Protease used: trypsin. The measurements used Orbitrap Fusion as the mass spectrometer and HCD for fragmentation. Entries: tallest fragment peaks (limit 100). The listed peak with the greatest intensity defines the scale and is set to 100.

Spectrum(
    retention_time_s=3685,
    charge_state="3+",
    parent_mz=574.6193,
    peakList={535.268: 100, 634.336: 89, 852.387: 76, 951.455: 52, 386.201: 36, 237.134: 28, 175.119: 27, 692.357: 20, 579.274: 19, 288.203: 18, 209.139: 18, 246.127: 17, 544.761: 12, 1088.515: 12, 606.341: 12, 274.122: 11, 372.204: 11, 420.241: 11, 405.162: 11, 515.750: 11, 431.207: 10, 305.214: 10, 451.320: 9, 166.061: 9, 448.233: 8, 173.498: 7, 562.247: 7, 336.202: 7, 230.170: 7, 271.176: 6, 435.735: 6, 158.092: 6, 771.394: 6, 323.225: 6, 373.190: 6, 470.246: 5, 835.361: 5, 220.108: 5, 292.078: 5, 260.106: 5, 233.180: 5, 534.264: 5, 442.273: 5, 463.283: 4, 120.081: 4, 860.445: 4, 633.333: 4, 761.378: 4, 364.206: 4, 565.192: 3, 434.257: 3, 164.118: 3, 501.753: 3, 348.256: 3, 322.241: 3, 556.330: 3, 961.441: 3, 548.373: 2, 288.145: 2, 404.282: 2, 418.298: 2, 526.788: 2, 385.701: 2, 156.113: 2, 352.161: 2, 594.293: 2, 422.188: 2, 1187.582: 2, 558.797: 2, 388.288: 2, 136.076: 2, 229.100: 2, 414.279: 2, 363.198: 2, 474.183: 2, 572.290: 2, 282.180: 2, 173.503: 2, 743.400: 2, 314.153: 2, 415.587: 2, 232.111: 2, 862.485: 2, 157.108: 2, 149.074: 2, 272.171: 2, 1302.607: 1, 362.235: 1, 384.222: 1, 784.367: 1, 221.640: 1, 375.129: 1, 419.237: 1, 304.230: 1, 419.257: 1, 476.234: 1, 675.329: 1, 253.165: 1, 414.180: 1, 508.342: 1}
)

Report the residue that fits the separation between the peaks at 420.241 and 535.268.
Here the gap is 115.027, a match for aspartate (D) with its residue mass of 115.027.

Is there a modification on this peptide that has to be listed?
Yes; a TMTpro tag on the N-terminus, carbamidomethylation on C6 and carbamidomethylation on C9.

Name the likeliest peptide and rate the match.
[TMTpro]-DDVHVC[Carbamidomethyl]IMC[Carbamidomethyl]LR
Est. probability: 0.99

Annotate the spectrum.
b2 535.268; b3 634.336; y6 852.387; y7 951.455; b4 2+ 386.201; int. VH 237.134; y1 175.119; y5 692.357; y4 579.274; y2 288.203; int. VH-CO 209.139; int. C[Carbamidomethyl]I-CO 246.127; y8 2+ 544.761; y8 1088.515; a3 606.341; int. C[Carbamidomethyl]I 274.122; b1 420.241; int. C[Carbamidomethyl]IM 405.162; b6 2+ 515.750; y3-NH3 431.207; cleaved tag 305.214; y3 448.233; y4-NH3 562.247; int. VHV 336.202; y2-NH3 271.176; b5 2+ 435.735; y1-NH3 158.092; b4 771.394; int. VC[Carbamidomethyl]I 373.190; y6-NH3 835.361; int. MC[Carbamidomethyl] 292.078; int. VC[Carbamidomethyl] 260.106; int. C[Carbamidomethyl]IMC[Carbamidomethyl] 565.192; int. DVH 352.161; y9 2+ 594.293; y9 1187.582; b7 2+ 572.290; a4 743.400; int. VC[Carbamidomethyl]-CO 232.111; y1-H2O 157.108; y10 1302.607; y7 2+ 476.234; y5-NH3 675.329

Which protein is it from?
Formin-like 2 (Fmnl2, A0ABK0LBX3), residues 219 to 229; number of other genes with the same peptide: 2.

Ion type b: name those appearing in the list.
b1, b2, b3, b4, b5, b6 and b7.

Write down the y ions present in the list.
y1, y2, y3, y4, y5, y6, y7, y8, y9 and y10.